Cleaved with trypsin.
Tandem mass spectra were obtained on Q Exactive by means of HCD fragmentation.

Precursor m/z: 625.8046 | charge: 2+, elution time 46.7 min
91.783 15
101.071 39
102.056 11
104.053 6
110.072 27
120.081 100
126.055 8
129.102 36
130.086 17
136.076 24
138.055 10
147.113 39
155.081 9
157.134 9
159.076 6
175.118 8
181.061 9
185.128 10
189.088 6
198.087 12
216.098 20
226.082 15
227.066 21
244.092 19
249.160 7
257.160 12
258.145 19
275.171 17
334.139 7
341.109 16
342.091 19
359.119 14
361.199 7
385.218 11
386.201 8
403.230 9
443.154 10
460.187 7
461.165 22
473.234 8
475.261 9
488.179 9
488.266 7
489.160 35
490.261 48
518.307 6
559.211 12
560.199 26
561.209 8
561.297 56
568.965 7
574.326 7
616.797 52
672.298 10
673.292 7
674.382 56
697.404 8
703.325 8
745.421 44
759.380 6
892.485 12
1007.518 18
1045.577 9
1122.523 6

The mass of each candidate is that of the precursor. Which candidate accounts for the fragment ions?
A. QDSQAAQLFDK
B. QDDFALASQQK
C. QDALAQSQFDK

Select B (QDDFALASQQK). Matching the b and y ions to the spectrum gives 5 for A, 11 for B and 4 for C.

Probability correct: 99%
Peak labels:
ion	m/z
a1	101.07
imm F	120.08
y1-H2O	129.10
y1-NH3	130.09
y1	147.11
AL-CO internal	157.13
AS internal	159.08
AL internal	185.13
a2	216.10
b2-H2O	226.08
b2-NH3	227.07
b2	244.09
y2-H2O	257.16
y2-NH3	258.15
y2	275.17
DFA internal	334.14
b3-H2O	341.11
b3-NH3	342.09
b3	359.12
y3-H2O	385.22
y3-NH3	386.20
y3	403.23
y4-NH3	473.23
b4-H2O	488.18
b4-NH3	489.16
y4	490.26
b5-H2O	559.21
b5-NH3	560.20
y5	561.30
p-H2O^2	616.80
b6-H2O	672.30
y6	674.38
y7	745.42
y8	892.49
y9	1007.52